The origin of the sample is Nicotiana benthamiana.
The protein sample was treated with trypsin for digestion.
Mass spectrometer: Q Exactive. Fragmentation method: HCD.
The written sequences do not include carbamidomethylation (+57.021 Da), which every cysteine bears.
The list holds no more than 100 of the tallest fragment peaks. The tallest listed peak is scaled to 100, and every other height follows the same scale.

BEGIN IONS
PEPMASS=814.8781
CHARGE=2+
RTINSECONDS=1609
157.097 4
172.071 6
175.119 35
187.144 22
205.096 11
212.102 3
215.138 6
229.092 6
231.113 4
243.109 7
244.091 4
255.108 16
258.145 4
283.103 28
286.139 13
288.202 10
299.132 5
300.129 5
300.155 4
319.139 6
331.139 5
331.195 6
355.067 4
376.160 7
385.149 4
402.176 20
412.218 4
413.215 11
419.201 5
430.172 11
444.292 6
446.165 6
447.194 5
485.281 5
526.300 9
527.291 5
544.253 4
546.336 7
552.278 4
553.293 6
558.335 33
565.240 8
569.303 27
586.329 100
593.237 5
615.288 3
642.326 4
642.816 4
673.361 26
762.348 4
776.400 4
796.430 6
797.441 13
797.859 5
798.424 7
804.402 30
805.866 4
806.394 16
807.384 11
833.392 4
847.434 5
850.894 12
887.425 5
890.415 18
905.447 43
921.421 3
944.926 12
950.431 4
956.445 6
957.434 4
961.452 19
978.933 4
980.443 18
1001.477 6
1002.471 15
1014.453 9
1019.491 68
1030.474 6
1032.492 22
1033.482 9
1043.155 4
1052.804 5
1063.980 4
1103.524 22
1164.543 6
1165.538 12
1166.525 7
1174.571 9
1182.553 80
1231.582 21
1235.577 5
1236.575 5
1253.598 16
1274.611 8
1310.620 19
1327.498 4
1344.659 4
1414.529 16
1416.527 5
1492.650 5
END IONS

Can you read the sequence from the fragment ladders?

The precursor, m/z 814.8781 with charge state 2+, has neutral mass 1627.742 Da.

The y-ion series, read from the C-terminus, with a start of 19.018 (water plus a proton):
y1 175.119: +156.101 = R
y2 288.202: +113.083 = L/I
y ion 444.292: +156.090 = a gap that fits R, or G + V (order open)
y ion 558.335: +114.043 = N
y ion 673.361: +115.026 = D
y ion 804.402: +131.041 = M
y ion 905.447: +101.045 = T
y ion 1019.491: +114.044 = N
y ion 1182.553: +163.062 = Y
y ion 1253.598: +71.045 = A
y ion 1310.620: +57.022 = G
Difference between MH+ and the last y ion: 318.13 = a gap (residues unknown)

Starting from a proton (1.007), the b series reads from the N-terminus:
b2 205.096: +204.089 = a gap that fits F + G (order open)
b3 319.139: +114.043 = N
b4 376.160: +57.021 = G
b5 447.194: +71.034 = A

From these steps alone: <gap 204.089>NGAYNTMDN<gap 156.090>LR. Read L as L or I.

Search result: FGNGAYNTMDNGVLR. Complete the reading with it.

Gap 204.089 -> FG (204.090)
Gap 156.090 -> GV (156.090)
Total: 1627.741 Da calculated, 1627.742 Da from the precursor.

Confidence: 0.99
Annotated peaks: 1182.55 is y_10 | 1019.49 is y_9 | 905.45 is y_8 | 175.12 is y_1 | 558.34 is y_5 | 804.40 is y_7 | 673.36 is y_6 | 1310.62 is y_12 | 1253.60 is y_11 | 1002.47 is y_9-NH3 | 430.17 is b_5-NH3 | 205.10 is b_2 | 288.20 is y_2 | 243.11 is internal NGA | 376.16 is b_4 | 319.14 is b_3 | 1164.54 is y_10-H2O | 444.29 is y_4 | 1001.48 is y_9-H2O | 229.09 is internal GNG | 447.19 is b_5 | 1236.58 is y_11-H2O isotope | 1235.58 is y_11-H2O | 593.24 is b_6-NH3 | 419.20 is a_5 | 300.13 is internal GNGA | 805.87 is parent-H2O^2
Probable co-eluting peptide: VGELGAAAAGAFAMHEK/2 at m/z 815.41, with 157.10 is b_2 | 286.14 is b_3 | 413.22 is y_3 | 544.25 is y_4 | 615.29 is y_5 | 833.39 is y_7 | 890.42 is y_8 | 961.45 is y_9 | 1032.49 is y_10 | 1103.52 is y_11 | 1174.57 is y_12 | 1231.58 is y_13